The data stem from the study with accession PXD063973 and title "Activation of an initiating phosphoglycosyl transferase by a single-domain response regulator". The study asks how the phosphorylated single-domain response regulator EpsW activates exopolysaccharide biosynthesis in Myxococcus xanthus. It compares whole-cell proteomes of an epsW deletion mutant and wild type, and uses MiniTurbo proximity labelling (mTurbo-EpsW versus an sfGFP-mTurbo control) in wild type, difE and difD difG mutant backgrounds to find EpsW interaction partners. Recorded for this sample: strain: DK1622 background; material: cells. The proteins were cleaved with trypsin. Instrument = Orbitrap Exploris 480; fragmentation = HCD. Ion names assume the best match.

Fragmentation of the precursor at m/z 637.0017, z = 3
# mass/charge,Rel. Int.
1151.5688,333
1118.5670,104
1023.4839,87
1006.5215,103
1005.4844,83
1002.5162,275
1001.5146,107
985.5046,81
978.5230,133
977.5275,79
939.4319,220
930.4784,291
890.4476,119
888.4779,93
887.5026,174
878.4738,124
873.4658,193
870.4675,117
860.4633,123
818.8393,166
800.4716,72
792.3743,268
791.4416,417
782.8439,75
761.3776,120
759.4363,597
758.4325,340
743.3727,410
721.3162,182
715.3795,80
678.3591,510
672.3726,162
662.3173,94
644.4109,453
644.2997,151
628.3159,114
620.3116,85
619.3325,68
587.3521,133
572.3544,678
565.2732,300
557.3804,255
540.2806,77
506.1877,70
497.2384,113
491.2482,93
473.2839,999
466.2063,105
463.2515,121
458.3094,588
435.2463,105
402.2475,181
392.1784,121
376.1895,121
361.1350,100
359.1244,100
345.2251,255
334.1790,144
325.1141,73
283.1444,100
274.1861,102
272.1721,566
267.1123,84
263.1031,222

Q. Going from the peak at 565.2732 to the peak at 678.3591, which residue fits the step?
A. A difference of 113.0859 is observed; it matches leucine or isoleucine (L/I), residue mass 113.0841.

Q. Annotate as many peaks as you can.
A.
274.1861 → y2
402.2475 → y3
473.2839 → y4
572.3544 → y5
758.4325 → y6
873.4658 → y7
930.4784 → y8
1118.5670 → y10
466.2063 → b5
565.2732 → b6
283.1444 → b6^2
678.3591 → b7
791.4416 → b8
878.4738 → b9
1151.5688 → b12
860.4633 → b9-H2O
361.1350 → int. STGD

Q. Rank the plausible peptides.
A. AGAHEVLLSTGDWVAQVR
ID confidence: high

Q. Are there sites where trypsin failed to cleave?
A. Count: 0.

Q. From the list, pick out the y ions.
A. y2, y3, y4, y5, y6, y7, y8 and y10.

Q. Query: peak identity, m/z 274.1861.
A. mz=274.1861; ion=y2; description=the last 2 residues (VR), charge 1+

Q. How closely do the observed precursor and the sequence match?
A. The error is -1.1 ppm relative to the theoretical m/z of 637.0024.